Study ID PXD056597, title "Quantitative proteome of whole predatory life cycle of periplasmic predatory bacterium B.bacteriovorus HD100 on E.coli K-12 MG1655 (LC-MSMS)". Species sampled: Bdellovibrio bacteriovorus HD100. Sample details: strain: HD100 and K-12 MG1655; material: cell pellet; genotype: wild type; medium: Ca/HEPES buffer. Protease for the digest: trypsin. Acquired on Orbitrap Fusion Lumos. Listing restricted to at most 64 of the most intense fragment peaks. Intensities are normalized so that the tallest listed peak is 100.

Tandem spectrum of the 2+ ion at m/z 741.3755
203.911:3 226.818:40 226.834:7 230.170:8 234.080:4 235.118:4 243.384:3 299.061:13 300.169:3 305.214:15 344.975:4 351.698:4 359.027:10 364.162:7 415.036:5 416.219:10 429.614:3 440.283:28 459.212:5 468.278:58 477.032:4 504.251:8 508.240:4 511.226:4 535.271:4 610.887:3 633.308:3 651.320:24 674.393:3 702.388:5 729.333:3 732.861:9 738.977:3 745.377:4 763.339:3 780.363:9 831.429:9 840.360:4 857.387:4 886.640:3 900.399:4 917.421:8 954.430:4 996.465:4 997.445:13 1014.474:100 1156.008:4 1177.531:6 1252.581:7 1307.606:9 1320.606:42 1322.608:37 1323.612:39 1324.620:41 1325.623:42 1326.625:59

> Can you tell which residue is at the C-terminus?
Arginine, symbol R.

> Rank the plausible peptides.
- [TMTpro]-YPHEFSGGQR | 0.99

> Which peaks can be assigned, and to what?
305.214 intact tag | 364.162 int. PHE | 440.283 a1 | 459.212 y8(2+) | 468.278 b1 | 504.251 y5 | 511.226 int. PHEF | 633.308 y6-H2O | 651.320 y6 | 674.393 a3 | 702.388 b3 | 732.861 precursor-NH3(2+) | 763.339 y7-NH3 | 780.363 y7 | 831.429 b4 | 900.399 y8-NH3 | 917.421 y8 | 996.465 y9-H2O | 997.445 y9-NH3 | 1014.474 y9

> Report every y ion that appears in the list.
y5, y6, y7, y8 and y9.

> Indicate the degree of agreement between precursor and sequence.
The calculated m/z comes out at 741.3765, for an error of -1.3 ppm.

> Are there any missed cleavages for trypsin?
No missed cleavages.

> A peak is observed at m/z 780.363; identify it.
m/z 780.363 corresponds to y7, i.e. the last 7 residues (EFSGGQR), charge 1+.